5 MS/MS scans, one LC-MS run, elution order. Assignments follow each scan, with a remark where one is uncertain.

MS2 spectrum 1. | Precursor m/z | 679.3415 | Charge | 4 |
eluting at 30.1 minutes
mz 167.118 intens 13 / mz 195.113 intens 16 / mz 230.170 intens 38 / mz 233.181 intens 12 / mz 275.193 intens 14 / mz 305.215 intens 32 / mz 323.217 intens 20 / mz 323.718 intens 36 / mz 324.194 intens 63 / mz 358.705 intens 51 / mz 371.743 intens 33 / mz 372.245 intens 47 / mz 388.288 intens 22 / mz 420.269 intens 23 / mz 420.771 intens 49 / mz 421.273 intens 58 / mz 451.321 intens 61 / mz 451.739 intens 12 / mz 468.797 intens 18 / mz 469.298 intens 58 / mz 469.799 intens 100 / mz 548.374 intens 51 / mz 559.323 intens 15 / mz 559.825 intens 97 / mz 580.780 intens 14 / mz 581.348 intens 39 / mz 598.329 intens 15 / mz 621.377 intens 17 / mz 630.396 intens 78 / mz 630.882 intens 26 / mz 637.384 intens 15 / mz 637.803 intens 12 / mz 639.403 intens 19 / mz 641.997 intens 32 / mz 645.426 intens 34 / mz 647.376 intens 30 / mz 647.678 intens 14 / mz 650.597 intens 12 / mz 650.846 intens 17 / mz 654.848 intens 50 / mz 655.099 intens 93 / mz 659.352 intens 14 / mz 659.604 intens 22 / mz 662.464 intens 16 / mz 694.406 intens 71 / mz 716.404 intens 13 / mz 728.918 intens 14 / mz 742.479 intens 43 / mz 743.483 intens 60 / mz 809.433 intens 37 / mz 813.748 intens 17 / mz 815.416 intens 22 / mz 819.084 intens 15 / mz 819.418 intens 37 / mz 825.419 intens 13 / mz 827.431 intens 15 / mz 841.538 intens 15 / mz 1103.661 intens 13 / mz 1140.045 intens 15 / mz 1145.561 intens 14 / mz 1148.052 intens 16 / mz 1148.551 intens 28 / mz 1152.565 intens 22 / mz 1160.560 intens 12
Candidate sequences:
* [TMTpro]-RADS[Phospho]GEEENTK[TMTpro]N[Deamidated]GGEK[TMTpro], strong
Calculated monoisotopic mass: 2713.3378 Da
Interpreted peaks:
  451.321 y1
  637.384 y3
  694.406 y4
  809.433 y5
  621.377 y6++
  728.918 y8++
  647.376 b3
  324.194 b3++
  716.404 b4-H3PO4
  358.705 b4-H3PO4++
  451.739 b6-H3PO4++
  1160.560 b8-H3PO4
  580.780 b8-H3PO4++
  637.803 b9-H3PO4++
  654.848 p-H3PO4++++
  305.215 tag ion
  655.099 p-H3PO4++++ isotope

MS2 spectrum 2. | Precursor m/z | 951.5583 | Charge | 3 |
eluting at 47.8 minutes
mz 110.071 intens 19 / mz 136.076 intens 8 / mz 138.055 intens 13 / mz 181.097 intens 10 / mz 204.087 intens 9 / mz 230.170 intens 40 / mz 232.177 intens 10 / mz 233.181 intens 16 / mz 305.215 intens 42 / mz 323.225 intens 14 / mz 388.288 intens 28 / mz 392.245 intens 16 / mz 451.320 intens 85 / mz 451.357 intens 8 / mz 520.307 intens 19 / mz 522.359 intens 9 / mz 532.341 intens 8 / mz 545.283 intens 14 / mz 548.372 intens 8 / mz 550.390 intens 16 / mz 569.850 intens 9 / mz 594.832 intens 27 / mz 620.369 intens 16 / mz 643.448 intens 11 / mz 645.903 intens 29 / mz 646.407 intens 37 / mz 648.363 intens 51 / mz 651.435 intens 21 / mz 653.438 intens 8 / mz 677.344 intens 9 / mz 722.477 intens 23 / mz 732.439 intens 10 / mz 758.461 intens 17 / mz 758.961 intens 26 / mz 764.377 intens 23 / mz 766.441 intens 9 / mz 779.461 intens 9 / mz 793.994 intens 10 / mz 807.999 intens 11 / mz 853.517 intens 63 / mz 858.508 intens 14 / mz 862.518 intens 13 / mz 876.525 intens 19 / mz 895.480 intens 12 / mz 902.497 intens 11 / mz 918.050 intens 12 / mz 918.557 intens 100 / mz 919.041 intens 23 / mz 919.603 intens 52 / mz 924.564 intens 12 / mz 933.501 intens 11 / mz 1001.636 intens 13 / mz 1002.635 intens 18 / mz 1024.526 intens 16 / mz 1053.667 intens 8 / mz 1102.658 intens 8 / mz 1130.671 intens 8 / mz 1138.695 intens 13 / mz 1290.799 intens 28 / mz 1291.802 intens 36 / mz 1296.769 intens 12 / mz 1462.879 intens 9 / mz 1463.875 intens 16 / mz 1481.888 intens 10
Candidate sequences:
* [TMTpro]-SQQPLK[TMTpro]PQVHT[Phospho]PVATVK[TMTpro] with an M+2 precursor, very strong
Calculated monoisotopic mass: 2849.6350 Da
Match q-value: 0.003
Interpreted peaks:
  451.320 y1
  550.390 y2
  651.435 y3
  722.477 y4
  392.245 b1
  520.307 b2
  648.363 b3
  858.508 b5
  1290.799 b6
  645.903 b6++
  758.461 b8++
  807.999 b9++
  876.525 b10++
  1001.636 y7-H3PO4
  1138.695 y8-H3PO4
  569.850 y8-H3PO4++
  1462.879 y11-H3PO4
  918.050 b11-H3PO4++
  620.369 a3
  643.448 int(PLK[TMTpro])
  110.071 imm H
  305.215 tag ion
  646.407 b6++ isotope
  758.961 b8++ isotope
  918.557 b11-H3PO4++ isotope
  1002.635 y7-H3PO4 isotope
  1291.802 b6 isotope
  1463.875 y11-H3PO4 isotope

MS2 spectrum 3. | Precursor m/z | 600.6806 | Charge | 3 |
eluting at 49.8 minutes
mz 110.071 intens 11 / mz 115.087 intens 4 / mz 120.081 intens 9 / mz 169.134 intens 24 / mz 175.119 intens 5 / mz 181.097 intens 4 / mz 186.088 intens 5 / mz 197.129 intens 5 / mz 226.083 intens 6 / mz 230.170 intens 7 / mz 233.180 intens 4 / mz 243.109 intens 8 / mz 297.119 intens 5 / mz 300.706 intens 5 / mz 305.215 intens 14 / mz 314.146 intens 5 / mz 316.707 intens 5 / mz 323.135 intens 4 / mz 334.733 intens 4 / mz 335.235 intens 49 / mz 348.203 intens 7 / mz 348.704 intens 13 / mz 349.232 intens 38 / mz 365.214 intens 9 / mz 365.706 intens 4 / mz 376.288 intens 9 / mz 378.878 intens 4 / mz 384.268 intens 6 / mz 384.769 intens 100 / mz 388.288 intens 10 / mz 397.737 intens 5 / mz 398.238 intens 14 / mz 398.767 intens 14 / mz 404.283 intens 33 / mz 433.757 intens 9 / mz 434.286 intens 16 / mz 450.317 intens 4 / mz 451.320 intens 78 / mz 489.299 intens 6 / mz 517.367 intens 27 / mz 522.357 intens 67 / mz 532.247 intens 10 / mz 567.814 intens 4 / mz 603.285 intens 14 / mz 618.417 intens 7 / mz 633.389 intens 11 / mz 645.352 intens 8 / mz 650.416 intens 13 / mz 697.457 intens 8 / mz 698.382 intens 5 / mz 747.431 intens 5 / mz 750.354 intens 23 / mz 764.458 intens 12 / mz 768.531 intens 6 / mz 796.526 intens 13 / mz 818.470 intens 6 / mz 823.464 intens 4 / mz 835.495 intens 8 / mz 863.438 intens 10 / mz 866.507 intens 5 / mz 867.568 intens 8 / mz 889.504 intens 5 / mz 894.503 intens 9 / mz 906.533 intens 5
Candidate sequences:
* [TMTpro]-VLT[Phospho]PVAANQAK[TMTpro], very strong
Calculated monoisotopic mass: 1799.0203 Da
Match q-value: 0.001
Interpreted peaks:
  451.320 y1
  522.357 y2
  650.416 y3
  764.458 y4
  835.495 y5
  906.533 y6
  404.283 b1
  517.367 b2
  698.382 b3
  894.503 b5
  633.389 y3-NH3
  747.431 y4-NH3
  818.470 y5-NH3
  889.504 y6-NH3
  697.457 b4-H3PO4
  796.526 b5-H3PO4
  867.568 b6-H3PO4
  376.288 a1
  866.507 a5
  314.146 int(ANQ)
  305.215 tag ion

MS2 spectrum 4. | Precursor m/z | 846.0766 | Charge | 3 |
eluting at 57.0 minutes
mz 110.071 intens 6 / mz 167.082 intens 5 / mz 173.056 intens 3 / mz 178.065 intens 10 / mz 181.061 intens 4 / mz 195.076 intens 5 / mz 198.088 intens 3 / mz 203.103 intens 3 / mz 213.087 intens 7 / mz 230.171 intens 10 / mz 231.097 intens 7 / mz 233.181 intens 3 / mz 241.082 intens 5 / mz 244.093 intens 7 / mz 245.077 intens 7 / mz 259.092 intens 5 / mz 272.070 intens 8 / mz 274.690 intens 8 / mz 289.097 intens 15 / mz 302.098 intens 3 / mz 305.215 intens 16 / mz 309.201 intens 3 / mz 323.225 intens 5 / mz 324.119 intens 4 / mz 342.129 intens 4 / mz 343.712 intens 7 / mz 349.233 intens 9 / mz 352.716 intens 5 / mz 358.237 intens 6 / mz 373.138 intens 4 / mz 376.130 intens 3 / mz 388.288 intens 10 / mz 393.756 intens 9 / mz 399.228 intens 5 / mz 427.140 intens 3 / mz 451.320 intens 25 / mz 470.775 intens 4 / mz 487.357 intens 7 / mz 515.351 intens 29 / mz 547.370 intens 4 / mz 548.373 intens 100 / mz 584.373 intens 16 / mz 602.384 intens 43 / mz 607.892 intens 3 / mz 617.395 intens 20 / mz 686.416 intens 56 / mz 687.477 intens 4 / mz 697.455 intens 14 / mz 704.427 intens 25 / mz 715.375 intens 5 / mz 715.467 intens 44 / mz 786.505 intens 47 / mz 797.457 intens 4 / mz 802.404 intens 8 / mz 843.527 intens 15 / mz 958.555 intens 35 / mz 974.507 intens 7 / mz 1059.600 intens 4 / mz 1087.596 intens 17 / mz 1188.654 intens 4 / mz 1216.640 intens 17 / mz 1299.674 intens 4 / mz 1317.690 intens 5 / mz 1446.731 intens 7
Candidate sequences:
* [TMTpro]-PLSLAGDEETEC[Carbamidomethyl]QSS[Phospho]PK[TMTpro], very strong
Calculated monoisotopic mass: 2535.2061 Da
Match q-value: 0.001
Interpreted peaks:
  451.320 y1
  548.373 y2
  274.690 y2++
  715.375 y3
  802.404 y4
  515.351 b2
  602.384 b3
  715.467 b4
  786.505 b5
  843.527 b6
  958.555 b7
  1087.596 b8
  1216.640 b9
  1317.690 b10
  1446.731 b11
  617.395 y3-H3PO4
  309.201 y3-H3PO4++
  704.427 y4-H3PO4
  352.716 y4-H3PO4++
  584.373 b3-H2O
  697.455 b4-H2O
  1299.674 b10-H2O
  487.357 a2
  687.477 a4
  1059.600 a8
  173.056 int(GD)
  203.103 int(ET-CO)
  213.087 int(ET-H2O)
  231.097 int(ET)
  241.082 int(EE-H2O)
  244.093 int(AGD)
  245.077 int(DE)
  259.092 int(EE)
  289.097 int(C[Carbamidomethyl]Q)
  302.098 int(GDE)
  373.138 int(AGDE)
  376.130 int(C[Carbamidomethyl]QS)
  305.215 tag ion

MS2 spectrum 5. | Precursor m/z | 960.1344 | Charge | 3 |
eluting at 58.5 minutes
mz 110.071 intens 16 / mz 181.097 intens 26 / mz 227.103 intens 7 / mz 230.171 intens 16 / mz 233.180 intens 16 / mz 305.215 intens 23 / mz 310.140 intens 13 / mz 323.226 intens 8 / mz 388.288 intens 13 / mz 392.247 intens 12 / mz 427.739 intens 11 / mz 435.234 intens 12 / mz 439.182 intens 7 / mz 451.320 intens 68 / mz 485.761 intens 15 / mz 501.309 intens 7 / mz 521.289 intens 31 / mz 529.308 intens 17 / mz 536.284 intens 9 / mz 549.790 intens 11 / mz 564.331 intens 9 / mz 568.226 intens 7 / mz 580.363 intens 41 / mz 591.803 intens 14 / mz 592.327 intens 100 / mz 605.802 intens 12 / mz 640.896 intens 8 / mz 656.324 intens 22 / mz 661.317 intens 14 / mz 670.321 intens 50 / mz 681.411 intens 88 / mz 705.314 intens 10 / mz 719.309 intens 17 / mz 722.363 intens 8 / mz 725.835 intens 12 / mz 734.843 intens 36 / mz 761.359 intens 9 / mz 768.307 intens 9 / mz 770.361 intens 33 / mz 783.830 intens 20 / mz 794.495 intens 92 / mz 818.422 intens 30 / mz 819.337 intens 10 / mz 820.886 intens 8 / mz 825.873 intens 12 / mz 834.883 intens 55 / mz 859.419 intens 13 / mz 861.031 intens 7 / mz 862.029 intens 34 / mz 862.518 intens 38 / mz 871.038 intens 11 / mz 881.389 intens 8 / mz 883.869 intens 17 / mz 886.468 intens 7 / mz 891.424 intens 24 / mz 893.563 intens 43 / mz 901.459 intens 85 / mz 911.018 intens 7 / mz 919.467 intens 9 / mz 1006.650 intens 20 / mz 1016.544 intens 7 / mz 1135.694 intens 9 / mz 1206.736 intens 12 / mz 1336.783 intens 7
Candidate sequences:
* [TMTpro]-SHPLDLGTS[Phospho]SPNTSQIHWTPYR, very weak
* [TMTpro]-SHPLDLGTSS[Phospho]PNTSQIHWTPYR, very weak
* [TMTpro]-SHPLDLGTSSPNTS[Phospho]QIHWTPYR, very weak
* [TMTpro]-SHPLDLGT[Phospho]SSPNTSQIHWTPYR, very weak
The doubt is over which residue is modified.
Interpreted peaks, assuming the first:
  435.234 y3
  536.284 y4
  722.363 y5
  859.419 y6
  392.247 b1
  529.308 b2
  427.739 b5++
  501.309 a2
  110.071 imm H
  305.215 tag ion

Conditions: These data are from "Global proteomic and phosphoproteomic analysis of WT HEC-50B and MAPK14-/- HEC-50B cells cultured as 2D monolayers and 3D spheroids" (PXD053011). Sampled organism(s): Homo sapiens. The study asks how 3D spheroid culture, which mimics malignant peritoneal effusion, changes the proteome and phosphoproteome of high grade endometrial carcinoma cells, and whether the kinase MAPK14 (p38a) is needed for these changes. Wild type and MAPK14 knockout HEC-50B cells were grown as 2D monolayers or 3D spheroids for 12 days in biological triplicate, then TMTpro 16plex labelled and pooled. These runs are the phosphopeptide-enriched fractions of the pooled plex. CSK lysis, reduction/alkylation, LysC/trypsin digestion, TMTpro 16plex labelling, pooling, high pH reversed-phase fractionation, Fe-NTA phosphopeptide enrichment; nanoLC on Aurora C18, 100 min gradient, Orbitrap Exploris 480 turboTMTpro, HCD. Sample conditions: strain: HEC-50B; material: cells; time: 12 days culture; extract: phosphopeptides (Fe-NTA enrichment); mixed conditions: wild type and MAPK14 knockout, 2D monolayer and 3D spheroid; fraction: 3. Proteolysis was carried out with trypsin. Instrument used: Orbitrap Exploris 480. Fragmentation used: HCD.